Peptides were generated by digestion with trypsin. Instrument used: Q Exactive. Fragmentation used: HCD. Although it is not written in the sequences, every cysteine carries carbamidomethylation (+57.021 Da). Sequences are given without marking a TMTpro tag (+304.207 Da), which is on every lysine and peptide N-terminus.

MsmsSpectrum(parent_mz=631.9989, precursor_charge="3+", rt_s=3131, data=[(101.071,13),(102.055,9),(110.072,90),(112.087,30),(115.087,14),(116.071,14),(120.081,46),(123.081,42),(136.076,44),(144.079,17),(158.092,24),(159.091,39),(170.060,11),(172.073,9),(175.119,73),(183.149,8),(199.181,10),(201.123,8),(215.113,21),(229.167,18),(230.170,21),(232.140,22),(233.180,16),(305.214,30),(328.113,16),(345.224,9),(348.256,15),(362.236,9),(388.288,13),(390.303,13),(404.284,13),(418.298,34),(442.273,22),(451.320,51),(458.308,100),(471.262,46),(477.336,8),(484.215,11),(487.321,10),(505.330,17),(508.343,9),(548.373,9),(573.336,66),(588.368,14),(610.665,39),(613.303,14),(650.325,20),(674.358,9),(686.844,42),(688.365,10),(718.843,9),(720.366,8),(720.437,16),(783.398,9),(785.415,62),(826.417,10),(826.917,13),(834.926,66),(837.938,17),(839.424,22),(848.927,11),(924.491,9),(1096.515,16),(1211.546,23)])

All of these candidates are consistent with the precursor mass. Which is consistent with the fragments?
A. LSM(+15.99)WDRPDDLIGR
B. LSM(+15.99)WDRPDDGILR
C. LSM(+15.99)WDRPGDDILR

Candidate A. Counting the matched b and y ions gives 11 for A, 9 for B and 6 for C.

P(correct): 0.99
Labelled peaks: 458.308 is y4 | 175.119 is y1 | 573.336 is y5 | 785.415 is y7 | 471.262 is y8 2+ | 159.091 is imm W | 610.665 is precursor-CH4SO 3+ | 418.298 is b1 | 112.087 is imm R-NH3 | 305.214 is tag ion | 158.092 is y1-NH3 | 232.140 is y2 | 215.113 is y2-NH3 | 505.330 is b2 | 328.113 is int. PDD | 613.303 is y10-NH3 2+ | 588.368 is b3-CH4SO | 390.303 is a1 | 484.215 is int. DRPD | 688.365 is y6 | 487.321 is b2-H2O | 718.843 is b9 2+ | 924.491 is y8-NH3 | 345.224 is y3 | 477.336 is a2